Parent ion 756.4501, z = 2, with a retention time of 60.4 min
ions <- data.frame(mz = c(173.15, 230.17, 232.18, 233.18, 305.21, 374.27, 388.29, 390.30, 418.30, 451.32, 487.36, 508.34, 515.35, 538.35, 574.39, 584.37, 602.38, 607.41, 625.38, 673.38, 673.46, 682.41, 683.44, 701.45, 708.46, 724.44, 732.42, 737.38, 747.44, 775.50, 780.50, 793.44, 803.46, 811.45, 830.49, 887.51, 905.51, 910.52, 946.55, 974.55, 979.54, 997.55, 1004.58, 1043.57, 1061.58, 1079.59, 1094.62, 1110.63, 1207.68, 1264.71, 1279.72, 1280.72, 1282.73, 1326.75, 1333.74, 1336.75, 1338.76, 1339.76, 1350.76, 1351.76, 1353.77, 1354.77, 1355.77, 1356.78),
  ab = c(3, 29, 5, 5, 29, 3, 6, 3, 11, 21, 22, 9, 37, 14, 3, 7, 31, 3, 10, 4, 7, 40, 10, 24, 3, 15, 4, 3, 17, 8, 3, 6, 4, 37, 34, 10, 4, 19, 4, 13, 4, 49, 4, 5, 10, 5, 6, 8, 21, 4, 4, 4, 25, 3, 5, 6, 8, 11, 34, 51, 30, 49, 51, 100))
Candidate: [TMTpro]-PISVEGSSK[TMTpro] [very strong, 99%]
Chemical formula: C54[13C]14H116N12[15N]4O21 | Monoisotopic mass: 1510.8852 Da | Cleavages seen: 8 of 8 | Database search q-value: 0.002 | Protein: Calcyclin-binding protein (CACYBP, Q9HB71) | Position in protein: 135-143 | Measured neutral mass: 1510.886 Da | Order not fixed by the main ion series: none
Annotation: 305.21 tag ion, 374.27 a1, 451.32 y1, 487.36 a2, 515.35 b2, 538.35 y2, 574.39 a3, 584.37 b3-H2O, 602.38 b3, 625.38 y3, 673.46 a4, 682.41 y4, 683.44 b4-H2O, 701.45 b4, 747.44 precursor-H2O(2+), 793.44 y5-H2O, 811.45 y5, 830.49 b5, 887.51 b6, 910.52 y6, 946.55 a7, 974.55 b7, 979.54 y7-H2O, 997.55 y7, 1043.57 b8-H2O, 1061.58 b8, 1110.63 y8

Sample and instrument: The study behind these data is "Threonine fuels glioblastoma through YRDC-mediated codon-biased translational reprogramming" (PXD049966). Taxonomy: Homo sapiens. Recorded for this sample: strain: GSC456; material: glioblastoma stem cells; health: glioblastoma; fraction: 04. Peptides were generated by digestion with trypsin. Instrument: Orbitrap Fusion Lumos, HCD.